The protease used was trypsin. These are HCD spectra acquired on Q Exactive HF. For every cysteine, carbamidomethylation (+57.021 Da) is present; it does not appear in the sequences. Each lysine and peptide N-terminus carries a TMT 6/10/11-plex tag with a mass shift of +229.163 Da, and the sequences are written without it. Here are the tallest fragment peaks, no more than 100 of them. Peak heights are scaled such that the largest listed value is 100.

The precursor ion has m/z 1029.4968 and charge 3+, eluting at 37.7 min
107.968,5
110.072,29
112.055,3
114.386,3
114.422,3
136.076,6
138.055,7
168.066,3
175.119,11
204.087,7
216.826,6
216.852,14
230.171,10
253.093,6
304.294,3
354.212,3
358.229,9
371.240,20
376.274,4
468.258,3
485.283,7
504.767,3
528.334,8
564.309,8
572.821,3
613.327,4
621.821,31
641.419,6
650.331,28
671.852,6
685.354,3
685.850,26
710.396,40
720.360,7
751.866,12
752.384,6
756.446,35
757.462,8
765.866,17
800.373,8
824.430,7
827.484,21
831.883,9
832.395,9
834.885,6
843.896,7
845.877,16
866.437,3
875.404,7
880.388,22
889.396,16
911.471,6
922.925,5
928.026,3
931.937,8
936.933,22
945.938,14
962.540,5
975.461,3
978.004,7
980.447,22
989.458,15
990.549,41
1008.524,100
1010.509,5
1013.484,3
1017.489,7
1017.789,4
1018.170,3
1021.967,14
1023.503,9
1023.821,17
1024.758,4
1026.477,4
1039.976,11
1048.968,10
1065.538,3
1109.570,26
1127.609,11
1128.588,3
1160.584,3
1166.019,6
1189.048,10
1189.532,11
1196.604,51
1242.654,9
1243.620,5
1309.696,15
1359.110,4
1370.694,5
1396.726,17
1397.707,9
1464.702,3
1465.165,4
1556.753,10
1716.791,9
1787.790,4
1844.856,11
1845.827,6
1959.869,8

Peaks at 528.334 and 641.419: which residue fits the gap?
The observed gap, 113.085, agrees with the residue mass of leucine or isoleucine (L/I), 113.084.

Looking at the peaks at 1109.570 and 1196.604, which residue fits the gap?
A gap of 87.034 fits serine (S), residue mass 87.032.

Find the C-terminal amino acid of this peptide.
Residue: arginine (R).

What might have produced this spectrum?
QGLLDAYHDGACCSLSTPSNPQNPVR 99%

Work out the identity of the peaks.
imm. H: 110.072
imm. Y: 136.076
y1: 175.119
tag ion: 230.171
internal HD: 253.093
y3-NH3: 354.212
b1: 358.229
y3: 371.240
y4-NH3: 468.258
y4: 485.283
y9²⁺: 504.767
b3: 528.334
b8²⁺: 564.309
b9²⁺: 621.821
b4: 641.419
b10²⁺: 650.331
b11²⁺: 685.850
y6: 710.396
b5: 756.446
b12²⁺: 765.866
b6: 827.484
b13²⁺: 845.877
b14-H2O²⁺: 880.388
b14²⁺: 889.396
y8: 911.471
y17²⁺: 922.925
b15-H2O²⁺: 936.933
b15²⁺: 945.938
y18²⁺: 980.447
b16²⁺: 989.458
b7: 990.549
y9: 1008.524
p-NH3³⁺: 1023.821
b17²⁺: 1039.976
y19²⁺: 1048.968
y10: 1109.570
b8: 1127.609
y21²⁺: 1166.019
b20²⁺: 1189.048
y11: 1196.604
y12: 1309.696
b11: 1370.694
y13: 1396.726
y14: 1556.753
y15: 1716.791
y17: 1844.856
y18: 1959.869

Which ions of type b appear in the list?
b1, b3, b4, b5, b6, b7, b8, b9, b10, b11, b12, b13, b14, b15, b16, b17 and b20.

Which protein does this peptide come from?
Nuclear RNA export factor 1 (Nxf1, O88984), residues 403 to 428 (other genes whose proteins hold it: 1).

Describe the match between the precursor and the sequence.
Theoretical m/z 1029.4922; mass error +4.4 ppm.